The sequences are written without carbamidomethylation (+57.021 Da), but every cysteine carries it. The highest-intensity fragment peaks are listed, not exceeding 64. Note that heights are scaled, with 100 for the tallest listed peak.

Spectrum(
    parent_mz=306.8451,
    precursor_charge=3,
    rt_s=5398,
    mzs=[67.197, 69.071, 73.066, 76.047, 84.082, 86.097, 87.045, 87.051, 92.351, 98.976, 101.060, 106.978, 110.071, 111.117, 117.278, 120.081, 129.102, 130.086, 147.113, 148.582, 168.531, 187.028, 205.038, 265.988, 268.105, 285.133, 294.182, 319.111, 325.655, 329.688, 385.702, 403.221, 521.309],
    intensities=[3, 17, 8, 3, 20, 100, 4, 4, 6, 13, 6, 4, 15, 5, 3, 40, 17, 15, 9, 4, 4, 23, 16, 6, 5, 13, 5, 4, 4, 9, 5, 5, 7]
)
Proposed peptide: IFHNLFK (0.99)
PTMs: none; Elemental formula: C46H67N11O9; Share of listed intensity explained: 63%; Bonds covered: 5 of 6; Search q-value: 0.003
Assignments: [(147.113, "y1"), (294.182, "y2"), (521.309, "y4"), (329.688, "y5²⁺"), (403.221, "y6²⁺"), (129.102, "y1-H2O"), (130.086, "y1-NH3"), (285.133, "FH internal"), (84.082, "imm(K-NH3)"), (86.097, "imm(L/I)"), (110.071, "imm(H)"), (120.081, "imm(F)")]

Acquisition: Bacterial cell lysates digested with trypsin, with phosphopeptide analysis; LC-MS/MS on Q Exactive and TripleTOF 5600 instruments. Experimental condition: organism: Helicobacter pylori. The enzyme used for digestion was trypsin.